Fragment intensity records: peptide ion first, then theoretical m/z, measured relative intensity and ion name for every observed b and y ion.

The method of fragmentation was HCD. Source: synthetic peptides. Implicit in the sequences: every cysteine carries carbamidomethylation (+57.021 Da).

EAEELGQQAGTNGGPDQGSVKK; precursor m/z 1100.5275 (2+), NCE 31
147.113 : 7 y1
201.087 : 19 b2
275.208 : 33 y2
330.130 : 26 b3
374.276 : 11 y3
459.172 : 48 b4
461.308 : 11 y4
518.330 : 33 y5
572.256 : 26 b5
646.388 : 67 y6
722.363 : 7 y15^2
757.336 : 22 b7
786.392 : 7 y16^2
814.903 : 48 y17^2
858.468 : 33 y8
871.445 : 41 y18^2
885.395 : 19 b8
915.489 : 26 y9
935.966 : 26 y19^2
956.432 : 26 b9
972.511 : 56 y10
1000.488 : 15 y20^2
1013.453 : 4 b10
1036.006 : 7 y21^2
1086.554 : 41 y11
1187.601 : 22 y12
1228.544 : 4 b12
1244.623 : 100 y13
1315.660 : 81 y14
1443.719 : 33 y15
1571.777 : 7 y16
1628.799 : 48 y17
1741.883 : 7 y18

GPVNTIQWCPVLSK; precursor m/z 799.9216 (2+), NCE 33
147.113 : 16 y1
155.081 : 74 b2
234.145 : 44 y2
254.150 : 27 b3
347.229 : 39 y3
368.193 : 22 b4
446.297 : 4 y4
469.241 : 12 b5
543.350 : 100 y5
582.325 : 7 b6
673.350 : 1 y11^2
703.381 : 42 y6
710.383 : 5 b7
722.884 : 5 y12^2
889.460 : 46 y7
896.462 : 5 b8
1017.519 : 51 y8
1056.493 : 5 b9
1130.603 : 34 y9
1231.650 : 21 y10
1252.614 : 4 b11
1345.693 : 30 y11
1444.762 : 6 y12

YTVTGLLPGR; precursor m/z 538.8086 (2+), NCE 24
175.119 : 1 y1
232.140 : 1 y2
265.118 : 44 b2
329.193 : 42 y3
357.219 : 3 y7^2
364.187 : 5 b3
406.753 : 12 y8^2
442.277 : 32 y4
457.277 : 2 y9^2
465.234 : 14 b4
522.256 : 3 b5
555.361 : 17 y5
612.383 : 71 y6
635.340 : 5 b6
713.430 : 100 y7
748.424 : 3 b7
812.499 : 58 y8
913.547 : 9 y9

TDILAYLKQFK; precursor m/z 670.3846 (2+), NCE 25
147.113 : 15 y1
217.082 : 28 b2
294.181 : 17 y2
330.166 : 96 b3
413.745 : 2 y6^2
422.240 : 20 y3
443.250 : 30 b4
449.263 : 8 y7^2
505.805 : 35 y8^2
514.287 : 27 b5
523.798 : 1 b9^2
550.335 : 28 y4
562.347 : 100 y9^2
619.861 : 14 y10^2
663.419 : 33 y5
677.350 : 20 b6
790.435 : 12 b7
826.482 : 72 y6
897.519 : 97 y7
918.529 : 3 b8
1010.603 : 54 y8
1046.588 : 10 b9
1123.687 : 9 y9
1193.656 : 9 b10